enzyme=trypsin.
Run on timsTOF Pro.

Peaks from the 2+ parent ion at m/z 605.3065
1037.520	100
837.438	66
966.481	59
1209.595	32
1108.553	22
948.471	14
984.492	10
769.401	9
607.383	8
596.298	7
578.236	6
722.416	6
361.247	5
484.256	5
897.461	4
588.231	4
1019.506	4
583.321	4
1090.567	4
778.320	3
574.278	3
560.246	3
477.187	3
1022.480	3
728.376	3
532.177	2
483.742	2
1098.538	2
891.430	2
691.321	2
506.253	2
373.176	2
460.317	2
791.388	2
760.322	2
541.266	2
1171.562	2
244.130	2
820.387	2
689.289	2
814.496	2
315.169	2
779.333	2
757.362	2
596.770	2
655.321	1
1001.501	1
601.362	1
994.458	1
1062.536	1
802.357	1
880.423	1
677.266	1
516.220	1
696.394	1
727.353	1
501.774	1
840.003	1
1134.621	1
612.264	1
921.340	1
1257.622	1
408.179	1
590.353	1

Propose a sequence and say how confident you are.
TAAEN(+0.98)DFVTLK [confident, 99%]

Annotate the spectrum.
361.25: y3 +TLK
460.32: y4 +V
607.38: y5 +F
722.42: y6 +D
837.44: y7 +N(+0.98)
966.48: y8 +E
483.74: y8++
1037.52: y9 +A
1108.55: y10 +A
244.13: b3 +TAA
373.18: b4 +E
590.35: y5-NH3
948.47: y8-H2O
1019.51: y9-H2O
596.30: precursor-H2O++

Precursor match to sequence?
Compared with the calculated m/z (605.3035), the error amounts to +4.9 ppm.

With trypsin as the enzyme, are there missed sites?
None.

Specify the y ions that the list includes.
y3, y4, y5, y6, y7, y8, y9 and y10.

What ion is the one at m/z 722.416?
The identity of the m/z 722.416 peak is y6: the last 6 residues (DFVTLK), charge 1+.